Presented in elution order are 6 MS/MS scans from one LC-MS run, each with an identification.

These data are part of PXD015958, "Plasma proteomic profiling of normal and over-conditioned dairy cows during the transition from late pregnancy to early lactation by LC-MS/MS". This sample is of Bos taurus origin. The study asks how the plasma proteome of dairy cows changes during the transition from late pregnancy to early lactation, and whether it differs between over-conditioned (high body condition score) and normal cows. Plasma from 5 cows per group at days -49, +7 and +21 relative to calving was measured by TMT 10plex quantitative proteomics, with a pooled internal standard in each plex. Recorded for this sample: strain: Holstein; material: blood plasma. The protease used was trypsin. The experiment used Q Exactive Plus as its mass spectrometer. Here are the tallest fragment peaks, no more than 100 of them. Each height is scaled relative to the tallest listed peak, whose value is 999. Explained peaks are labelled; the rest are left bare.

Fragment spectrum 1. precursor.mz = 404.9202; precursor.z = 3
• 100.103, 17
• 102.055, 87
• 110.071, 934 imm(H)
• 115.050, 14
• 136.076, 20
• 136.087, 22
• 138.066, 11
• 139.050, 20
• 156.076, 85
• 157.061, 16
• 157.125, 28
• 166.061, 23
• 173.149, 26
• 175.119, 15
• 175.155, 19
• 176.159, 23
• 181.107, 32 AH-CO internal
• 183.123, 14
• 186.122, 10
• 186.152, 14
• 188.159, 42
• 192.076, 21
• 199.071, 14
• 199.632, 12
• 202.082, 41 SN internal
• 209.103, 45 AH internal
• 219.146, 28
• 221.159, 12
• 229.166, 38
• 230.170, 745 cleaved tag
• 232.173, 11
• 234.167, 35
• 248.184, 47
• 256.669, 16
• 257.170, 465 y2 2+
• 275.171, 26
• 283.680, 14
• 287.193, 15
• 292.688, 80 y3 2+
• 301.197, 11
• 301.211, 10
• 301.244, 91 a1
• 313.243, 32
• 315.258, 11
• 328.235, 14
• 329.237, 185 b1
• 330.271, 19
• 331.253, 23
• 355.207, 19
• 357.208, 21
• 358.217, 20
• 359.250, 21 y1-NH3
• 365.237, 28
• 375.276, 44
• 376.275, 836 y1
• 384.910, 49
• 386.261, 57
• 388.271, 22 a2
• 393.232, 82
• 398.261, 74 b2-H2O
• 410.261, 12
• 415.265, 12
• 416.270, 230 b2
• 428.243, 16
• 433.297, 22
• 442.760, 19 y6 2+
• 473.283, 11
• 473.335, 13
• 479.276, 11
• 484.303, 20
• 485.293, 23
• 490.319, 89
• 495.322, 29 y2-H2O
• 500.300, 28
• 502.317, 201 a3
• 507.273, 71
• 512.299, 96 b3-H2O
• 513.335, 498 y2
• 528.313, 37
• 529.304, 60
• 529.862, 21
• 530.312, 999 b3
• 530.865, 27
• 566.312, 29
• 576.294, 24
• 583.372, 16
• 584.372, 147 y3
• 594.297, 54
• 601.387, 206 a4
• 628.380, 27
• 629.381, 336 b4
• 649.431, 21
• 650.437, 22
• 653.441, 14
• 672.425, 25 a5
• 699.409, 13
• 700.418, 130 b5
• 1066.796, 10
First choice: (tmt)-VSNVAHK(tmt) (prob. 0.99)
Error: -0.4 ppm | Explained intensity: 77%

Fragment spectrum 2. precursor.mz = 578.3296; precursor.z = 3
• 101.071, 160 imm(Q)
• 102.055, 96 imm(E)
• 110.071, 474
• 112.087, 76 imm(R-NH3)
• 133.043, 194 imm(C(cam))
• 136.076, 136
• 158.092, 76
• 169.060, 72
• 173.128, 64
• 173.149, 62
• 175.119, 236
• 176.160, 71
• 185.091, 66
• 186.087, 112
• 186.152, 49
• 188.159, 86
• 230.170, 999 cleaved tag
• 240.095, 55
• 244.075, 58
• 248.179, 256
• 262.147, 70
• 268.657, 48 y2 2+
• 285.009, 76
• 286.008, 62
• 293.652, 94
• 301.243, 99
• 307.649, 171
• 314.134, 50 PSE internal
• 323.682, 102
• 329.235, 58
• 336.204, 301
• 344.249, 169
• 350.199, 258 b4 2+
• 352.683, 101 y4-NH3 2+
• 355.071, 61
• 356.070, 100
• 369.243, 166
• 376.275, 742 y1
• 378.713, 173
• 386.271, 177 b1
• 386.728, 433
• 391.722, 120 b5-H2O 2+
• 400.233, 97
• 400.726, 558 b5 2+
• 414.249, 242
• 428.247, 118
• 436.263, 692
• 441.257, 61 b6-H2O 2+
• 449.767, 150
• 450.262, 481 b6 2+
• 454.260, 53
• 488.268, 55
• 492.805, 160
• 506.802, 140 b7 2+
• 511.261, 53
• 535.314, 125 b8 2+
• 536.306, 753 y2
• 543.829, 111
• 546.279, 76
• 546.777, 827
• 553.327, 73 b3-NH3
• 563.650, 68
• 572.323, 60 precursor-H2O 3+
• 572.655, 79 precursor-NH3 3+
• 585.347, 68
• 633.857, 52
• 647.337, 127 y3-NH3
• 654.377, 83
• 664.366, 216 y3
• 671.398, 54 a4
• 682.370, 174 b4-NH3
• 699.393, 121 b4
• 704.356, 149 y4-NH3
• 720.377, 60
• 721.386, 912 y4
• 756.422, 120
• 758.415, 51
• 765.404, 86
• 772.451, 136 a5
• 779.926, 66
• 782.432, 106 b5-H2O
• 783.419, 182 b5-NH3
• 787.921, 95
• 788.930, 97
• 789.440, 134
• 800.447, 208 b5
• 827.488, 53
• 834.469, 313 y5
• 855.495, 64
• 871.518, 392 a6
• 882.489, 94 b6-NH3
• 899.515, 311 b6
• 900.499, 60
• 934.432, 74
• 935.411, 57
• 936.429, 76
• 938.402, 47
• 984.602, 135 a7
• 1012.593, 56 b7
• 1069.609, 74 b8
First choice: (tmt)-RPSETVIGQC(cam)K(tmt) (prob. 0.99)
Error: -2.2 ppm | Explained intensity: 53%

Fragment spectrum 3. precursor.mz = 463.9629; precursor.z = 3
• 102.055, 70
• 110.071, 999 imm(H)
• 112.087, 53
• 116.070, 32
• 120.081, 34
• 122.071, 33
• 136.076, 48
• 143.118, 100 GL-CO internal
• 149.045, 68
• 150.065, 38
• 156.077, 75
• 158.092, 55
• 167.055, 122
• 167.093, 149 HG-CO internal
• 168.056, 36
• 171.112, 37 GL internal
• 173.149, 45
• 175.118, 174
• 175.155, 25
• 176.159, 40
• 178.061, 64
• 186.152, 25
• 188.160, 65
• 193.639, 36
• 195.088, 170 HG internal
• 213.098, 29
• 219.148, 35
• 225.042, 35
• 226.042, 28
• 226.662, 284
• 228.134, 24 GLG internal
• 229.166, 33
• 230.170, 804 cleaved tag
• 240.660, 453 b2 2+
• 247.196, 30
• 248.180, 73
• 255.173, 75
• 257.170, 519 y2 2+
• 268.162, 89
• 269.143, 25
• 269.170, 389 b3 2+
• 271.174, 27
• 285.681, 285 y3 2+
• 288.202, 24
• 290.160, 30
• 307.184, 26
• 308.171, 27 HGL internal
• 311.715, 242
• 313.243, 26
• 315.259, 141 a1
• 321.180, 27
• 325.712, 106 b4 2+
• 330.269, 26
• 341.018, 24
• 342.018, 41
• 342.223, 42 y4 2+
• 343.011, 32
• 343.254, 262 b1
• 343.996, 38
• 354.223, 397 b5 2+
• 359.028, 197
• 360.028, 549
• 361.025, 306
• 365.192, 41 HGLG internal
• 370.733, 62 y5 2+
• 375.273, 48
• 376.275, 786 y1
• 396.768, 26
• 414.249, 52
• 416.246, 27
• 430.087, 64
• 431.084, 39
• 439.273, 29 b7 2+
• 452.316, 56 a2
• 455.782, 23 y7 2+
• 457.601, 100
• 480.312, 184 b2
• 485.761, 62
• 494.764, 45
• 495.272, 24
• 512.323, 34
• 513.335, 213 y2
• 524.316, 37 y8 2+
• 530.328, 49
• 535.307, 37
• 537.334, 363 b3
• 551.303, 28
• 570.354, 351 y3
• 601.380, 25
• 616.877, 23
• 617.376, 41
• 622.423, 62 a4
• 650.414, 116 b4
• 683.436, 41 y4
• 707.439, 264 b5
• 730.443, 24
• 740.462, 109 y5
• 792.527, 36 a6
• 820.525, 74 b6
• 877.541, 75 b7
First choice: (tmt)-LHGLGLGHK(tmt) (prob. 0.99)
Error: +0.8 ppm | Explained intensity: 65%

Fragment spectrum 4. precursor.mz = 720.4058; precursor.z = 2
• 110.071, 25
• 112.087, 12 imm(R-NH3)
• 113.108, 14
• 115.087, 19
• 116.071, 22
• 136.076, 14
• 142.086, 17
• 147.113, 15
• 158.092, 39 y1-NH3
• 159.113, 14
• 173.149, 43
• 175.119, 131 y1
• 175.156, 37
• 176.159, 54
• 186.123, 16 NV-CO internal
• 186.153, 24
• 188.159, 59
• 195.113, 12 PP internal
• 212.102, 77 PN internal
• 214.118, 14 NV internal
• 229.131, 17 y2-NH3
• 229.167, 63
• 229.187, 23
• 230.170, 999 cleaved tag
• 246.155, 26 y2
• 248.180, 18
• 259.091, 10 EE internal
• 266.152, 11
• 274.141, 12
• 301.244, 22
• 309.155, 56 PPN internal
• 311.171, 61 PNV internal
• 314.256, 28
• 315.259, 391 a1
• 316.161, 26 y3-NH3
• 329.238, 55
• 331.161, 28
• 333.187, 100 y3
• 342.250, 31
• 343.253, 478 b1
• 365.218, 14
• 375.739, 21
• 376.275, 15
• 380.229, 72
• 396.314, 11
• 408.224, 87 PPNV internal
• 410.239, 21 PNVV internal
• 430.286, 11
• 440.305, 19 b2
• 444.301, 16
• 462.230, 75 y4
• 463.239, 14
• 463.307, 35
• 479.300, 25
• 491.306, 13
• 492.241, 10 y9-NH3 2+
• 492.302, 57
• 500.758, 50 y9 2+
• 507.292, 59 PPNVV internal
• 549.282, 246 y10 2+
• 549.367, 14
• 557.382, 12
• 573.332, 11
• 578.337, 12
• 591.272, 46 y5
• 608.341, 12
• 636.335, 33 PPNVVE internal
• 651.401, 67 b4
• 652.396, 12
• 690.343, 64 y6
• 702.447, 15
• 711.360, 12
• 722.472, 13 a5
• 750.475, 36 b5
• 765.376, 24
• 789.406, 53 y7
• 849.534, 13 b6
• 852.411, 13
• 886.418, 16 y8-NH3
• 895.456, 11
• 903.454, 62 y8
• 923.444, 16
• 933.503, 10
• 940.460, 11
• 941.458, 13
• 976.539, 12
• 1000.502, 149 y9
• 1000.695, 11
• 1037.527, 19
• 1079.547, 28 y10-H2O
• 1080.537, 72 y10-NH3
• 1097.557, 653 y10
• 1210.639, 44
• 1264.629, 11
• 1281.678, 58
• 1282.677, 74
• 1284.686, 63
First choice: (tmt)-LPPNVVEESAR (prob. 0.99)
Error: -0.9 ppm | Explained intensity: 75%

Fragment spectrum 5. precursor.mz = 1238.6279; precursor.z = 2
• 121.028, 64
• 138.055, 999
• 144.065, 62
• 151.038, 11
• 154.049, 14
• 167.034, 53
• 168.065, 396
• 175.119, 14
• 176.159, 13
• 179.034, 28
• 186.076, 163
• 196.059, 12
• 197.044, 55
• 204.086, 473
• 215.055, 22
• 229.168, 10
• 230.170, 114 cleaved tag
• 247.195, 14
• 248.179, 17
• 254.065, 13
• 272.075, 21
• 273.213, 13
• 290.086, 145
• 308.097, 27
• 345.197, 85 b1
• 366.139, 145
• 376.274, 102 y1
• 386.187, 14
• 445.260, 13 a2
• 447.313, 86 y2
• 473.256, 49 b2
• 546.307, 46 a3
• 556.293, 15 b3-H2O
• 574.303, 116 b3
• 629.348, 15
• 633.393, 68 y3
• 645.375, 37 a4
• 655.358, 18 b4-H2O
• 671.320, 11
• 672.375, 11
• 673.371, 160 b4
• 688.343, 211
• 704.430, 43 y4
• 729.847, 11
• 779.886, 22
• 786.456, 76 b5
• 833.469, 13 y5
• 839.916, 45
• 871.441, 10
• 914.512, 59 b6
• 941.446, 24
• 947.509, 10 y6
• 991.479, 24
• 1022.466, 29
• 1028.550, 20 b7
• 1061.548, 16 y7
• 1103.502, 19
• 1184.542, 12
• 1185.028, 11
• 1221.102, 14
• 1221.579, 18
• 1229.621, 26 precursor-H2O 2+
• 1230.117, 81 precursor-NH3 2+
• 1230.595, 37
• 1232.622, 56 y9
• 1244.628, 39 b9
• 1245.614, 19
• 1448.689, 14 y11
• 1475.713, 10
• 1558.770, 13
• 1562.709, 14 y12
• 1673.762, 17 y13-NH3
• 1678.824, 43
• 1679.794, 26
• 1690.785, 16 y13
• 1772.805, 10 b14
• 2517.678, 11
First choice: (tmt)-DQTVIQNTDGNNNEAWAK(tmt) (prob. 0.99)
Error: +0.7 ppm | Explained intensity: 29%

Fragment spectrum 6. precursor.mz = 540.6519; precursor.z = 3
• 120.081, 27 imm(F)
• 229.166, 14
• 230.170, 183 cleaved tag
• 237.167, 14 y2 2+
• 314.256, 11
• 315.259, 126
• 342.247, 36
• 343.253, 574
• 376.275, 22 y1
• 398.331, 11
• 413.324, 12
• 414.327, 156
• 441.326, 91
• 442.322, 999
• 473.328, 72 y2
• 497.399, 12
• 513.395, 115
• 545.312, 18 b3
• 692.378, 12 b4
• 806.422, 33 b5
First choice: (tmt)-EVSFNVEIPK(tmt) (prob. 0.90)
Error: +0.2 ppm | Explained intensity: 15%